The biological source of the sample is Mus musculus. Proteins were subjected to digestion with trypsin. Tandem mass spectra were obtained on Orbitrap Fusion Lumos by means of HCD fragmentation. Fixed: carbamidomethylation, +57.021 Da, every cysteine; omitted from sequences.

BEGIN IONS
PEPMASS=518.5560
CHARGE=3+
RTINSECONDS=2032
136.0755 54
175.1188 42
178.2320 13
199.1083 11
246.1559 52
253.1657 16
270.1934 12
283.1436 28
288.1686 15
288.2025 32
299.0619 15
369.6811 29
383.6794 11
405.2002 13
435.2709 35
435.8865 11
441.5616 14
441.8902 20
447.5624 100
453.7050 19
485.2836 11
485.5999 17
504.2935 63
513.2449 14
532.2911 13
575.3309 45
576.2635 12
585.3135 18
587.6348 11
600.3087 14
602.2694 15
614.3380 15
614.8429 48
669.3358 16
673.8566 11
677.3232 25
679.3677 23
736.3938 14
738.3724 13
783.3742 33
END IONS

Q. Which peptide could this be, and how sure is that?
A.
#1 IRQSDS[Phospho]NAS[Phospho]FLR [99%]

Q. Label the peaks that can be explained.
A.
m/z 504.2935: y4-98
m/z 575.3309: y5-98
m/z 175.1188: y1
m/z 435.2709: y3
m/z 783.3742: b7-98
m/z 288.2025: y2
m/z 253.1657: b2-17
m/z 669.3358: b6-98
m/z 288.1686: y5-98^2+
m/z 602.2694: y4
m/z 600.3087: b5
m/z 270.1934: b2
m/z 485.2836: b4